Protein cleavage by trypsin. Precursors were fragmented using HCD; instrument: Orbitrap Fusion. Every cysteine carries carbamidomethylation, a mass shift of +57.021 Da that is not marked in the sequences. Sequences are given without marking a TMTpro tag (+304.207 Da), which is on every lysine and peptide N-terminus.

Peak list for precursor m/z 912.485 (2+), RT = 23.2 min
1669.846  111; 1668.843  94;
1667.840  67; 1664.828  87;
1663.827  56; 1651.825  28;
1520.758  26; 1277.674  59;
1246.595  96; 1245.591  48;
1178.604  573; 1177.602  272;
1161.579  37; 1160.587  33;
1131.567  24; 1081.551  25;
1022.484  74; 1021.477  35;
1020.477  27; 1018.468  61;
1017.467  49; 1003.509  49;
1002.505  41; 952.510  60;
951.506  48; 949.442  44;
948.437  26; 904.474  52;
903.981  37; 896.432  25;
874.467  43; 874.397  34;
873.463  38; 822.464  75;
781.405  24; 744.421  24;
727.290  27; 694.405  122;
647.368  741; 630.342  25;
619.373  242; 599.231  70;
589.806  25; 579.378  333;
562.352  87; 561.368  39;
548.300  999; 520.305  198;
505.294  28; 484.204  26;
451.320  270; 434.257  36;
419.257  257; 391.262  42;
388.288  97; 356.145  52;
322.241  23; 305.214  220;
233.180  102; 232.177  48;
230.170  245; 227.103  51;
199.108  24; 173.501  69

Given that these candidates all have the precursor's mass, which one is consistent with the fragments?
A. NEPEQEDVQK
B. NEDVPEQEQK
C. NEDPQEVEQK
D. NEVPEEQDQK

Option D, NEVPEEQDQK. How many b and y ions match? 5 for A, 5 for B, 6 for C and 13 for D.

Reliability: 99%
Peak identities: b2 at 548.300 | b3 at 647.368 | y2 at 579.378 | y7 at 1177.602 | y1 at 451.320 | b1 at 419.257 | a3 at 619.373 | whole tag at 305.214 | a2 at 520.305 | y3 at 694.405 | y2-NH3 at 562.352 | y4 at 822.464 | int. PEEQD at 599.231 | int. PEE at 356.145 | int. PE at 227.103 | b6 13C at 1003.509 | b8 at 1245.591 | y5 at 951.506 | a1 at 391.262 | b6 at 1002.505 | y2-H2O at 561.368 | b5 at 873.463 | int. PEEQDQ at 727.290 | int. PEEQ at 484.204 | b3-NH3 at 630.342 | int. PE-CO at 199.108 | b4 at 744.421